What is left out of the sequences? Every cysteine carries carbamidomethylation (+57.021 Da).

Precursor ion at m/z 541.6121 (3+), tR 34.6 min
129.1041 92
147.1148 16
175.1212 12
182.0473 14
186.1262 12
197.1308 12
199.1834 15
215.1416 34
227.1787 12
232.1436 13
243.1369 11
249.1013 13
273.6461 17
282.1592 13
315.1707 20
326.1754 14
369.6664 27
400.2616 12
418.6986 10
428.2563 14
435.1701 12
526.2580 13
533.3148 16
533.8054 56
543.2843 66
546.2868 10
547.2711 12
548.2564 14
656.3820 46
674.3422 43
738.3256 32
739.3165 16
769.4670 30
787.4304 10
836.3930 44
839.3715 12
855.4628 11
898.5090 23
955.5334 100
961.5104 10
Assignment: RFNQQLPTDGSTMK
Probability correct: 90%
Could also be: nothing close
Precursor error: +16.1 ppm; Bond coverage: 4 of 13; Stretches of unproven order: R1-Q4, P7-M13
Ions assigned:
y1-H2O	129.1041
y1	147.1148
b4++	273.6461
y8++	418.6986
b4	546.2868
b5	674.3422
b6	787.4304
y8	836.3930

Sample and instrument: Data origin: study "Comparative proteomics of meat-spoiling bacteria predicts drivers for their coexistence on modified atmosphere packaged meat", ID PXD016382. The sample: material: bacterial cells; medium: meat simulation medium; time: exponential growth phase. Proteins were subjected to digestion with trypsin. Instrument: Q Exactive HF-X (fragmentation by HCD).